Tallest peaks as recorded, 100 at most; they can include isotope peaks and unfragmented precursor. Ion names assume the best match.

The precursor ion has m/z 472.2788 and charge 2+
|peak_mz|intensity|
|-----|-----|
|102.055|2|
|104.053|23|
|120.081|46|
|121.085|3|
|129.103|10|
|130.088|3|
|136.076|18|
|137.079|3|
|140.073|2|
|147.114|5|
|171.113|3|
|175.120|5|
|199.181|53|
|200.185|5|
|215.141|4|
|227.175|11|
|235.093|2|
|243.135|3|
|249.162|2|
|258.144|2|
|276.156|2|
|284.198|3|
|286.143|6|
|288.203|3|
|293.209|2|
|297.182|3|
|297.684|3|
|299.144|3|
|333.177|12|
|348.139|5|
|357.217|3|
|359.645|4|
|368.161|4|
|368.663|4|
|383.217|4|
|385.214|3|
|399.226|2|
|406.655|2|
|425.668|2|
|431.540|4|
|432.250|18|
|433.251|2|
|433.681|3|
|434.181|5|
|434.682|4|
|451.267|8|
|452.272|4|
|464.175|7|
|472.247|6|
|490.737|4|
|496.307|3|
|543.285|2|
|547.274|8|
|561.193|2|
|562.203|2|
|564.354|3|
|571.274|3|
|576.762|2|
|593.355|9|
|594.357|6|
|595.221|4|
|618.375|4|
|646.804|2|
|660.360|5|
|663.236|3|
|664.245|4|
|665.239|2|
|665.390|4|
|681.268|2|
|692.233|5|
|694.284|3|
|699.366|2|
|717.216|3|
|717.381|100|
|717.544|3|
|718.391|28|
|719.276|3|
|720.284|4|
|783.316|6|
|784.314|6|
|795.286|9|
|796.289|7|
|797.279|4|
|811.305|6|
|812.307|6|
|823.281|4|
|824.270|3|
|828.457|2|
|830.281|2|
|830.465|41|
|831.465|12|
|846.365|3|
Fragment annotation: 147.11 is y1 +K, 276.16 is y2 +E, 333.18 is y3 +G, 432.25 is y4 +V, 547.27 is y5 +D, 660.36 is y6 +L, 717.38 is y7 +G, 830.47 is y8 +L, 227.18 is b2 +IL, 284.20 is b3 +G, 129.10 is y1-H2O, 130.09 is y1-NH3, 258.14 is y2-H2O, 699.37 is y7-H2O, 199.18 is a2, 171.11 is int. LG, 286.14 is int. GLD, 399.23 is int. LGLD, 102.06 is imm. E, 200.19 is a2 13C, 433.25 is y4 13C, 718.39 is y7 13C, 831.47 is y8 13C
Rank 1: ILGLDVGEK
Confidence: 99%
Modifications: none; Chemical formula: C42H74N10O14; Monoisotopic mass: 942.5386 Da; Share of listed intensity explained: 50%; Cleavages seen: 8 of 8; Protein: Putative pre-16S rRNA nuclease (SAMN02745219_02279, A0A1M6ICR1); Residues: 5-13

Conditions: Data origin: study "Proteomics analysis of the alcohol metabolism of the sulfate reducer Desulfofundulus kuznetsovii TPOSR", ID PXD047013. Derived from Desulfofundulus sp. TPOSR. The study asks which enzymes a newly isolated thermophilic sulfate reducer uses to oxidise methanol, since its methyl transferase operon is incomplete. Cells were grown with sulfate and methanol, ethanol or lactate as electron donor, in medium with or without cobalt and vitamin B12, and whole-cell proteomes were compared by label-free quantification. Sample details: strain: TPOSR (DSM 110707); genome: GCF_011393055.1; material: cells; treatment: lactate (20 mM) as electron donor; time: mid-exponential phase. Enzyme used for proteolysis: trypsin. Instrument: Orbitrap Exploris 480, HCD.